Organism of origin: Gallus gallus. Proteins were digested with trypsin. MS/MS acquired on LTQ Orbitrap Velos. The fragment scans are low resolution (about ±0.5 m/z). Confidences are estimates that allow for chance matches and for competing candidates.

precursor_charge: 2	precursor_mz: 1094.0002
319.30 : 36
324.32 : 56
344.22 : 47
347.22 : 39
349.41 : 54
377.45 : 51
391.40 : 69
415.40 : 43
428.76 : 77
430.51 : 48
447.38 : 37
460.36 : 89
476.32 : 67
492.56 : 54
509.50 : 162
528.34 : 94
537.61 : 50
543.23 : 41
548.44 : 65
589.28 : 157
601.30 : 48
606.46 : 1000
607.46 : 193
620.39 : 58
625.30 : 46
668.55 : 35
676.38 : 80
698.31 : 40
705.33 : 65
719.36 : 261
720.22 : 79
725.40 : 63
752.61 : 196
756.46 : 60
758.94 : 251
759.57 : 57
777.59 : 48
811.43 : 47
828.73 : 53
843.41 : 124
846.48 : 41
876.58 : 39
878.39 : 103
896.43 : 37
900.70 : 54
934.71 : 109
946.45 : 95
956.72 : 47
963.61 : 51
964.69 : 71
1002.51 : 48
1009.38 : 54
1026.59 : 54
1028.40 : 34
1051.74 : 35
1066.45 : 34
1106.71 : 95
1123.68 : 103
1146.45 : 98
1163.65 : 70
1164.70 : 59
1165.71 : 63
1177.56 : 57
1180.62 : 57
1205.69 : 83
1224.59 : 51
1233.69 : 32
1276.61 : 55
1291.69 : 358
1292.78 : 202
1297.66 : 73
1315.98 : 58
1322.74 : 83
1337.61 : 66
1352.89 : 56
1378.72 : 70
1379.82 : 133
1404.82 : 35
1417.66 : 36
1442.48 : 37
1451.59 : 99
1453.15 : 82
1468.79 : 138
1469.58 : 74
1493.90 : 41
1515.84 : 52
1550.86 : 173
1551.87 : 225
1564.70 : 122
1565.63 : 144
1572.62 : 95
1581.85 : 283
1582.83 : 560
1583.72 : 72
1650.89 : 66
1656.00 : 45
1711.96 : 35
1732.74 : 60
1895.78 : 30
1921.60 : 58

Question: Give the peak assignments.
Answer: 509.50 y4, 589.28 y5-NH3 or y10-H2O²⁺, 606.46 y5, 607.46 y5+i, 676.38 b6-H2O, 719.36 y6, 720.22 y6+i, 878.39 b8-H2O, 896.43 b8, 963.61 y8, 1106.71 y9-NH3, 1123.68 y9, 1224.59 b11, 1291.69 y11, 1292.78 y11+i, 1337.61 b12-H2O, 1378.72 y12, 1468.79 b13, 1493.90 y13, 1550.86 y14, 1581.85 b14, 1650.89 a15

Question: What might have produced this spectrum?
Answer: ETFC(cam)VGDSPAC(cam)MLLPSFQK - secure, 99%

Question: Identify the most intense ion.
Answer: It is y5 at m/z 606.46: the last 5 residues (PSFQK), charge 1+.